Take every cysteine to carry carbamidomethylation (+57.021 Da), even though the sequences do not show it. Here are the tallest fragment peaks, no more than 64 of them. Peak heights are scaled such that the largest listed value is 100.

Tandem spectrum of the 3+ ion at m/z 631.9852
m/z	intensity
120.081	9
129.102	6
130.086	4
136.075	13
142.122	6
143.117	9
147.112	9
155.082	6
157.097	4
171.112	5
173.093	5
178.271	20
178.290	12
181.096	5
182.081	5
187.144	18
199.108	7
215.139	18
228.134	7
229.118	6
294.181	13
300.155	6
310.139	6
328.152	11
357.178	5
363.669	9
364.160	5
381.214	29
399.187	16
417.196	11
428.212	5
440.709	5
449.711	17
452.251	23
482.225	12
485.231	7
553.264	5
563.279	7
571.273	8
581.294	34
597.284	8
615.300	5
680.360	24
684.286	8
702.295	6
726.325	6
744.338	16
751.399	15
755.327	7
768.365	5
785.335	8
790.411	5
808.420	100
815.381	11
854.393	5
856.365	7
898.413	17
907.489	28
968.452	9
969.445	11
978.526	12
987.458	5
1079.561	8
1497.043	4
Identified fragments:
- y1, 147.112
- y2, 294.181
- y3, 381.214
- y4, 452.251
- y5, 581.294
- y6, 680.360
- y7, 751.399
- y8, 808.420
- y9, 907.489
- y10, 978.526
- b2, 215.139
- b4, 417.196
- b6, 615.300
- b7, 744.338
- b8, 815.381
- b10, 987.458
- y1-H2O, 129.102
- y1-NH3, 130.086
- y5-H2O, 563.279
- y8-H2O, 790.411
- b4-H2O, 399.187
- b6-H2O, 597.284
- b7-H2O, 726.325
- b9-H2O, 898.413
- b10-H2O, 969.445
- a2, 187.144
- int. AV-CO, 143.117
- int. AT-H2O, 155.082
- int. VG, 157.097
- int. AV, 171.112
- int. AT, 173.093
- int. PT-H2O, 181.096
- int. PT, 199.108
- int. AVG, 228.134
- int. VE, 229.118
- int. AVE, 300.155
- int. PTE-H2O, 310.139
- int. PTE, 328.152
- int. GAVE, 357.178
- int. PTEATA, 571.273
- imm(F), 120.081
Best candidate: ITSDPTEATAVGAVEASFK
How sure: very high
Chemical formula: C82H132N20O31
Precursor mass error: -1.6 ppm
Intensity explained: 75%
Bonds covered: 15 of 18
Source protein: Pyruvate kinase PKM (PKM, P14618)
Position in protein: 404-422
Species: Homo sapiens
Neutral mass: 1892.934 Da
Specificity: one end was not made by the enzyme

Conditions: Species sampled: Homo sapiens. Sample details: material: conditioned medium; strain: leader subpopulation. The proteins underwent trypsin digestion. Note that the data were acquired on Thermo Orbitrap Fusion Lumos Tribrid with HCD fragmentation.